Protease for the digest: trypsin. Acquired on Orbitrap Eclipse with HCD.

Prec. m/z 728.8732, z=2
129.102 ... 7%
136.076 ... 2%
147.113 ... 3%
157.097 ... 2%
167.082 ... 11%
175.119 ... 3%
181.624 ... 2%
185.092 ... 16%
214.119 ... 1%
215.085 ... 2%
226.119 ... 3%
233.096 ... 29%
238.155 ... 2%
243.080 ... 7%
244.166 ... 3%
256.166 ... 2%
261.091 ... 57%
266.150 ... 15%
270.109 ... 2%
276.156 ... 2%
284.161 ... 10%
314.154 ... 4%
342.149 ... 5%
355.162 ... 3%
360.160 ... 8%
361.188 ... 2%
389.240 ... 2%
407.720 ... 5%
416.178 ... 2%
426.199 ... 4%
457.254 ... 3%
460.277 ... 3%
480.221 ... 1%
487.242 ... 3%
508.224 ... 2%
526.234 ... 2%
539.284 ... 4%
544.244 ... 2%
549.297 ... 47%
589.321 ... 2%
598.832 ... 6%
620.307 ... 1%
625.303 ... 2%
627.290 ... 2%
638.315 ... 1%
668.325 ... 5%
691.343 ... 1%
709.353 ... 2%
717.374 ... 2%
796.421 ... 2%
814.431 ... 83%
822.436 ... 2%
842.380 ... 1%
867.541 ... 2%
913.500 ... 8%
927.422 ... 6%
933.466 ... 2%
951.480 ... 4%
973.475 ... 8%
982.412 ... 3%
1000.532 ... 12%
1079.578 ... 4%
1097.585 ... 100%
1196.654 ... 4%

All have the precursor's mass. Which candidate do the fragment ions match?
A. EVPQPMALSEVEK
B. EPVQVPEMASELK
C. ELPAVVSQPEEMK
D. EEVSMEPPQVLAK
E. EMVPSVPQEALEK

The answer is E. How many b and y ions does each candidate match? 2 for A, 2 for B, 1 for C, 1 for D and 18 for E.

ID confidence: firm, 99%
Labelled peaks: 129.102 (y1-H2O+); 147.113 (y1+); 157.097 (internal PS-CO); 167.082 (internal PS-H2O); 185.092 (internal PS); 226.119 (internal PQ); 233.096 (a2+); 243.080 (b2-H2O+); 261.091 (b2+); 266.150 (internal VPS-H2O); 276.156 (y2+); 284.161 (internal VPS); 342.149 (b3-H2O+); 355.162 (internal PQE); 360.160 (b3+); 389.240 (y3+); 407.720 (y7++); 426.199 (internal PQEA); 457.254 (y8++); 460.277 (y4+); 526.234 (b5-H2O+); 539.284 (internal PQEAL); 544.244 (b5+); 549.297 (y10++); 589.321 (y5+); 598.832 (y11++); 625.303 (b6-H2O+); 638.315 (internal PSVPQE); 668.325 (internal PQEALE); 717.374 (y6+); 796.421 (y7-H2O+); 814.431 (y7+); 913.500 (y8+); 1000.532 (y9+); 1079.578 (y10-H2O+); 1097.585 (y10+); 1196.654 (y11+)